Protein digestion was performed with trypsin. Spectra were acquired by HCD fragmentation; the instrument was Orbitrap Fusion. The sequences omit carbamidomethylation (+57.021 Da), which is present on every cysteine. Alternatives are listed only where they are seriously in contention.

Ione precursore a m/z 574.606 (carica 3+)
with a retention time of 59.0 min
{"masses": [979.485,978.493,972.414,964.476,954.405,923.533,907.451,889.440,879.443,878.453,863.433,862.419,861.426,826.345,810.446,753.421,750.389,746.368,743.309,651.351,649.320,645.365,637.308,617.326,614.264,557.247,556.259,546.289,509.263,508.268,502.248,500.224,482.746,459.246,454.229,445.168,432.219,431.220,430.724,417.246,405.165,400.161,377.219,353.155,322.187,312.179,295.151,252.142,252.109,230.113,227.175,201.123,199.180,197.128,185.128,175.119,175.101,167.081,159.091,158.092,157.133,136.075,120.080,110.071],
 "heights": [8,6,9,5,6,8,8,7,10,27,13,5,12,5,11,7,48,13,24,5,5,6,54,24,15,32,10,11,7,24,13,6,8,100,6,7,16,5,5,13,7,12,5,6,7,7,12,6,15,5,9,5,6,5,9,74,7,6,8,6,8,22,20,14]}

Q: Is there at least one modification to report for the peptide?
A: No.

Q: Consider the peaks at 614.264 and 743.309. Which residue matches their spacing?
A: The distance between the peaks is 129.045, which fits the residue mass of glutamate (E), 129.043.

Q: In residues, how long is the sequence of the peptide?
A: 13 residues long.

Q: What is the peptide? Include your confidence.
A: NHTFNETQIEWFR
Probability correct: 0.99

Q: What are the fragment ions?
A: 175.119 y1, 322.187 y2, 508.268 y3, 637.308 y4, 750.389 y5, 878.453 y6, 252.109 b2, 353.155 b3, 500.224 b4, 614.264 b5, 743.309 b6, 972.414 b8, 158.092 y1-NH3, 861.426 y6-NH3, 430.724 y6-H2O(2+), 431.220 y6-NH3(2+), 826.345 b7-H2O, 954.405 b8-H2O, 230.113 internal-TQ, 110.071 imm. H, 120.080 imm. F, 159.091 imm. W

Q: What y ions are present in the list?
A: y1, y2, y3, y4, y5 and y6.